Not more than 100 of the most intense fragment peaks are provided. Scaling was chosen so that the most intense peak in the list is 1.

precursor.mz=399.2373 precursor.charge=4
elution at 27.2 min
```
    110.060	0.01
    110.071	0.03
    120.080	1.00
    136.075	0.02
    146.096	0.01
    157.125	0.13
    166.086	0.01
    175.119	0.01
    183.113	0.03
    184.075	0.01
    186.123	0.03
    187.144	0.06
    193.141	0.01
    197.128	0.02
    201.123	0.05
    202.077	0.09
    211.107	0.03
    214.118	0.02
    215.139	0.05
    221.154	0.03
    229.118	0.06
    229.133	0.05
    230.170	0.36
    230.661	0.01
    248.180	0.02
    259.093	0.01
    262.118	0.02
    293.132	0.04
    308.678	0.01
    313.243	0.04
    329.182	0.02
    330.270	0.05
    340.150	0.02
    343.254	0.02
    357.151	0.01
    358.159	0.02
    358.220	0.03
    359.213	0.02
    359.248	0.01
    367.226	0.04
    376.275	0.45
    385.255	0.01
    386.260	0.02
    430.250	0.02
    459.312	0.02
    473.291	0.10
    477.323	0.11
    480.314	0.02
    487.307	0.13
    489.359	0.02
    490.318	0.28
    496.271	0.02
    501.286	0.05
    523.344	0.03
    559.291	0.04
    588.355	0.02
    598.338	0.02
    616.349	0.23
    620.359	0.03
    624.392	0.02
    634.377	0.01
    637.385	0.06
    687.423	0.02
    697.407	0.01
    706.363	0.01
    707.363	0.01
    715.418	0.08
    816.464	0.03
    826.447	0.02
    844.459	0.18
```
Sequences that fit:
* K[TMT6plex]EEVEIFNK[TMT6plex] [90%]
* [TMT6plex]-KEEVEIFNK[TMT6plex] [5%]
Localization is not certain.
PTMs: a TMT 6/10/11-plex tag on K1 and a TMT 6/10/11-plex tag on K9; Formula: C67[13C]8H122N14[15N]2O21; Error: +1.3 ppm; Intensity explained: 74%; Bonds covered: 7 of 8; Observed mass: 1592.920 Da
Marked peaks for the leading candidate: imm F at 120.080 | EV-CO internal at 201.123 | EV-H2O internal at 211.107 | EV internal at 229.118 | cleaved tag at 230.170 | EE internal at 259.093 | FN internal at 262.118 | b3²⁺ at 308.678 | a1 at 330.270 | EEV-H2O internal at 340.150 | EEV internal at 358.159 | y1-NH3 at 359.248 | y4-NH3²⁺ at 367.226 | y1 at 376.275 | a2 at 459.312 | y2-NH3 at 473.291 | b2 at 487.307 | y2 at 490.318 | a3 at 588.355 | b3-H2O at 598.338 | b3 at 616.349 | y3-NH3 at 620.359 | y3 at 637.385 | a4 at 687.423 | b4-H2O at 697.407 | b4 at 715.418 | a5 at 816.464 | b5-H2O at 826.447 | b5 at 844.459

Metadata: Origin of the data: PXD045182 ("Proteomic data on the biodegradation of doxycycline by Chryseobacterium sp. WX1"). Sample from Chryseobacterium sp. P567. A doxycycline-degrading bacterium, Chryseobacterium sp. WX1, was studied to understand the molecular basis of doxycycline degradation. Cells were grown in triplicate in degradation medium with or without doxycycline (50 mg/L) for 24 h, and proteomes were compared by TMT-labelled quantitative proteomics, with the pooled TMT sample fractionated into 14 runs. The digest was prepared with trypsin. Peptides were fragmented with HCD and the spectra were recorded on Orbitrap Exploris 480.